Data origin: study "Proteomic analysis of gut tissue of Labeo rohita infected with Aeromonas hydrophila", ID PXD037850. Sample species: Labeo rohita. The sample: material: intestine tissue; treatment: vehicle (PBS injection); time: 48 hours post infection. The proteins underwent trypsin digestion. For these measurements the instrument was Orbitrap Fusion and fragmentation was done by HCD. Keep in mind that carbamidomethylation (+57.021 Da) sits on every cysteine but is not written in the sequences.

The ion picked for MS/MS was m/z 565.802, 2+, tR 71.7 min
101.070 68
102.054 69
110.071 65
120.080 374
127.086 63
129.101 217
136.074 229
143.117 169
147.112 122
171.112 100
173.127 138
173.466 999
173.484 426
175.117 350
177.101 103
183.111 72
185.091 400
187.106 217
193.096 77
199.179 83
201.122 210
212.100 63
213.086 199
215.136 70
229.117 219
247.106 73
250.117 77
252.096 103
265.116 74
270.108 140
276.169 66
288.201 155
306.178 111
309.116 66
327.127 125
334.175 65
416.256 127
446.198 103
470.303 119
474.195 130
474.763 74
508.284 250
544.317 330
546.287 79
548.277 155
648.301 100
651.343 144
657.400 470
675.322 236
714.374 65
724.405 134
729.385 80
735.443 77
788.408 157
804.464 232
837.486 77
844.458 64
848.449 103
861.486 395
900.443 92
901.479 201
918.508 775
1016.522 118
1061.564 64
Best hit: DPGGFLQQLR
Reliability: very high, 99%
Alternatives: none in contention
Modified residues: none
Elemental formula: C50H79N15O15
Explained intensity: 46%
Bond coverage: 9 of 9
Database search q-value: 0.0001
Residues the ladder does not order: none
Fragment ions:
y1+ 175.117
y2+ 288.201
y3+ 416.256
y4+ 544.317
y5+ 657.400
y6+ 804.464
y7+ 861.486
y8+ 918.508
y9++ 508.284
b2+ 213.086
b3+ 270.108
b4+ 327.127
b5+ 474.195
y7-NH3+ 844.458
y8-NH3+ 901.479
b3-H2O+ 252.096
b4-H2O+ 309.116
a2+ 185.091
a5+ 446.198
int(PGG) 212.100
imm. Q 101.070
imm. F 120.080